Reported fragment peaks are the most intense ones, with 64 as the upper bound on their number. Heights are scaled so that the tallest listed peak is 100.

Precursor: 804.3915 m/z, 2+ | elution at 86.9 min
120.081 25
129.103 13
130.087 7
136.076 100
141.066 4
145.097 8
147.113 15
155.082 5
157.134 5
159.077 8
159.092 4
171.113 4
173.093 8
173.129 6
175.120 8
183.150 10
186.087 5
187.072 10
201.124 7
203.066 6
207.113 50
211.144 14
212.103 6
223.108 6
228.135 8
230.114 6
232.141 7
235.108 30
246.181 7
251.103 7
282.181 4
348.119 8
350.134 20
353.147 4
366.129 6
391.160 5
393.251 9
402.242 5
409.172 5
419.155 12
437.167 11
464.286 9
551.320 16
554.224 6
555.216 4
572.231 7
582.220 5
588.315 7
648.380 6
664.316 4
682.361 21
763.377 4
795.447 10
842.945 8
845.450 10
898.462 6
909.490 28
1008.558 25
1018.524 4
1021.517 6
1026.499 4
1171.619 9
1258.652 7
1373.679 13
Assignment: YADSYVNIMSAFVK, probability 0.99
Chemical formula: C74H110N16O22S; Calculated monoisotopic mass: 1606.7701 Da; Precursor error: -1.0 ppm; Explained intensity: 72%; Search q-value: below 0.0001; Species: Ectocarpus siliculosus; Stretches of unproven order: Y1-A2
Fragment matches: 136.076 is immonium Y, 207.113 is a2+, 235.108 is b2+, 909.490 is y8+, 1008.558 is y9+, 120.081 is immonium F, 682.361 is y6+, 350.134 is b3+, 551.320 is y5+, 147.113 is y1+, 129.103 is y1-H2O+, 1373.679 is y12+, 419.155 is b4-H2O+, 437.167 is b4+, 187.072 is int AD, 795.447 is y7+, 393.251 is y3+, 1171.619 is y10+, 464.286 is y4+, 348.119 is int DSY-H2O, 228.135 is int NI, 159.077 is int SA, 246.181 is y2+, 1258.652 is y11+, 130.087 is y1-NH3+, 251.103 is int SY, 203.066 is int DS, 366.129 is int DSY, 223.108 is int SY-CO, 409.172 is a4+, 582.220 is b5-H2O+, 141.066 is int SA-H2O

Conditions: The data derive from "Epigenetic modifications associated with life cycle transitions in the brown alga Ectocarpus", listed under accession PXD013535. The analysed material came from Ectocarpus siliculosus. Enzyme used for proteolysis: trypsin. Acquisition details: instrument Q Exactive HF-X, fragmentation HCD.